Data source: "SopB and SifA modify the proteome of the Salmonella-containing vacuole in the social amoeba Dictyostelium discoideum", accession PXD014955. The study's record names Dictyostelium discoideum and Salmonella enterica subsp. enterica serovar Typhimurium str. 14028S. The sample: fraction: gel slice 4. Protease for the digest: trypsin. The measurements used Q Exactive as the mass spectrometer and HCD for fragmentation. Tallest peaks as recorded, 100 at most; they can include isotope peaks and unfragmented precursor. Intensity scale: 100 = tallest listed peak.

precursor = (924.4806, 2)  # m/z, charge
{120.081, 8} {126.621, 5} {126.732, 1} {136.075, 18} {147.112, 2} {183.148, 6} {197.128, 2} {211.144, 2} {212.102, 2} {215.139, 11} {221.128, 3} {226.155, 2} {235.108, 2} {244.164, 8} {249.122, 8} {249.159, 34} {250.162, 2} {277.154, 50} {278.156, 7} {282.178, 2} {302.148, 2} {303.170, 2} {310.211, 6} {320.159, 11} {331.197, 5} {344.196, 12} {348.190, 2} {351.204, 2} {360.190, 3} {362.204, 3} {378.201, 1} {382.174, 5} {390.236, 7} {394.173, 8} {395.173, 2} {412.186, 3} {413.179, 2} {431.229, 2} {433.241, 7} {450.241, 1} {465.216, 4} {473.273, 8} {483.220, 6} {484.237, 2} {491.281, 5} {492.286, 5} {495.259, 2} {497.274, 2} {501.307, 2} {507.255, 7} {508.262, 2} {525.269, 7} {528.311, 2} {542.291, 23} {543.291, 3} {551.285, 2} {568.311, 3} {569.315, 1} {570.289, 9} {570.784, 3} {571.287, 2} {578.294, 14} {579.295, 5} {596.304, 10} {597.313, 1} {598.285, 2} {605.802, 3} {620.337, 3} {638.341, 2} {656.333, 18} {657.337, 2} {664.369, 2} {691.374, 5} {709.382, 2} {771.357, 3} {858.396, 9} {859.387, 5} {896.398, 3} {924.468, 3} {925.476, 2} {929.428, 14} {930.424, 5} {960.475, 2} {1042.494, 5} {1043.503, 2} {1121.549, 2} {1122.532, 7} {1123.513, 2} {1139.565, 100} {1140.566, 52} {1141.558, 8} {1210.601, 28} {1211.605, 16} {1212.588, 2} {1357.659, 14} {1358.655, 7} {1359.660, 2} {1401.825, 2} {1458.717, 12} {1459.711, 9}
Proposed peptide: YLITFAPIASDNPNSPK (near certain, 99%)
Error: +0.1 ppm; Share of listed intensity explained: 79%; Bond coverage: 13 of 16; Protein: Eukaryotic translation initiation factor 3 subunit B (eif3B, Q54QW1); Species: Dictyostelium discoideum
Identified fragments: 120.081 immonium F; 136.075 immonium Y; 147.112 y1; 183.148 int PI-CO; 197.128 int IT-H2O; 211.144 int PI; 212.102 int NP; 215.139 int IT; 221.128 int TF-CO; 226.155 y2-H2O; 244.164 y2; 249.122 int TF; 249.159 a2; 250.162 a2 M+1; 277.154 b2; 278.156 b2 M+1; 282.178 int API; 302.148 int TFA-H2O; 320.159 int TFA; 331.197 y3; 344.196 int ITF-H2O; 362.204 int ITF; 390.236 b3; 413.179 int NPNS; 433.241 int ITFA; 465.216 y9²⁺; 473.273 b4-H2O; 484.237 int PIASD; 491.281 b4; 525.269 y5-NH3; 542.291 y5; 543.291 y5 M+1; 570.289 y11²⁺; 605.802 y12²⁺; 620.337 b5-H2O; 656.333 y6; 657.337 y6 M+1; 691.374 b6-H2O; 709.382 b6; 771.357 y7; 858.396 y8; 929.428 y9; 930.424 y9 M+1; 1121.549 y11-H2O; 1122.532 y11-NH3; 1139.565 y11; 1140.566 y11 M+1; 1210.601 y12; 1211.605 y12 M+1; 1357.659 y13; 1358.655 y13 M+1; 1359.660 y13 M+2; 1458.717 y14; 1459.711 y14 M+1